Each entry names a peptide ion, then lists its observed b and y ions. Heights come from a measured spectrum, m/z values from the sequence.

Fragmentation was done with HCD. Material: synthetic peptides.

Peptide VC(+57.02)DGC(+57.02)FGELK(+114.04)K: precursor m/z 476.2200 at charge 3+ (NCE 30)
147.113 250 y1
251.671 20 y3^2+
260.106 360 b2
316.192 80 y4^2+
344.703 30 y5^2+
375.133 140 b3
389.251 500 y2
418.237 50 y6^2+
432.155 180 b4
498.253 80 y7^2+
502.335 599 y3
526.763 20 y8^2+
584.277 20 y9^2+
592.185 539 b5
631.377 669 y4
664.292 90 y10^2+
688.399 999 y5
739.254 20 b6
796.275 30 b7
835.467 300 y6
925.318 30 b8
995.498 70 y7
1052.519 80 y8
1167.546 20 y9

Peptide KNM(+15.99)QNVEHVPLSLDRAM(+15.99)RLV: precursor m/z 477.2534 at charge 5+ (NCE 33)
118.086 669 y1
195.594 30 b3^2+
231.170 50 y2
316.645 30 b5^2+
366.179 220 b6^2+
381.226 110 y6^2+
387.271 30 y3
390.181 90 b3
397.229 20 y10^3+
429.580 100 y11^3+
438.740 300 y7^2+
495.282 260 y8^2+
499.230 440 b8^2+
508.289 90 y13^3+
518.239 70 b4
538.798 999 y9^2+
548.764 190 b9^2+
584.326 40 y15^3+
595.340 170 y10^2+
597.290 40 b10^2+
605.344 30 y5
622.340 30 y16^3+
632.282 60 b5
643.866 649 y11^2+
693.400 100 y12^2+
761.930 40 y13^2+
860.393 80 b7

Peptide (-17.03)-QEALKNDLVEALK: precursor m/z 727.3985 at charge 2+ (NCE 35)
147.113 829 y1
241.082 70 b2
260.197 529 y2
312.119 290 b3
331.234 539 y3
391.688 30 b7^2+
425.203 160 b4
448.230 80 b8^2+
460.277 450 y4
497.764 100 b9^2+
515.301 400 y9^2+
553.298 110 b5
559.345 200 y5
562.285 90 b10^2+
571.843 120 y10^2+
607.361 110 y11^2+
667.341 160 b6
672.429 250 y6
782.368 400 b7
787.456 280 y7
895.452 420 b8
901.499 999 y8
994.520 200 b9
1029.594 500 y9
1123.563 150 b10
1142.678 50 y10
1194.600 150 b11
1307.684 40 b12

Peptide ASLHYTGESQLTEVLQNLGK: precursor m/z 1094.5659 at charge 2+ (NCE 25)
409.219 400 b4
431.261 230 y4
559.320 200 y5
572.283 370 b5
672.404 200 y6
673.330 370 b6
859.394 310 b8
958.989 999 y17^2+
993.002 390 b18^2+
1015.531 260 y18^2+
1114.647 180 y10
1329.737 230 y12
1417.659 170 b13
1515.801 430 y14
1516.728 350 b14
1616.849 350 y15
1629.812 180 b15
1757.870 220 b16
1779.912 390 y16

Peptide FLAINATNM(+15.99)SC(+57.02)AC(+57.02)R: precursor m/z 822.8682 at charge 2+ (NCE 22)
175.119 120 y1
261.160 320 b2
332.197 769 b3
335.150 120 y2
406.187 140 y3
445.281 270 b4
559.324 150 b5
566.217 120 y4
600.731 170 y10^2+
630.361 150 b6
653.249 230 y5
657.273 420 y11^2+
692.792 519 y12^2+
731.409 60 b7
749.334 60 y13^2+
800.285 140 y6
845.452 30 b8
914.328 360 y7
992.487 70 b9
1015.375 619 y8
1079.519 30 b10
1086.412 460 y9
1200.455 999 y10
1239.550 40 b11
1310.587 30 b12
1313.540 150 y11
1384.577 170 y12
1470.617 30 b13

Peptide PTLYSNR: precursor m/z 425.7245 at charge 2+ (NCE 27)
175.119 140 y1
199.108 370 b2
289.162 30 y2
312.192 70 b3
376.194 210 y3
539.257 579 y4
652.341 979 y5
753.389 999 y6

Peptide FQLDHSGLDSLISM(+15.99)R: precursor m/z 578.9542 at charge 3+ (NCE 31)
175.119 150 y1
261.639 70 y4^2+
276.134 400 b2
322.154 70 y2
389.218 20 b3
409.186 759 y3
507.238 120 b9^2+
522.270 999 y4
550.754 100 b10^2+
616.309 140 y11^2+
635.354 170 y5
641.304 20 b5
673.822 60 y12^2+
722.387 250 y6
730.364 350 y13^2+
785.358 140 b7
794.393 60 y14^2+
837.413 200 y7
898.442 90 b8
1007.519 70 y9
1013.469 140 b9
1094.551 70 y10
1100.501 220 b10
1213.585 70 b11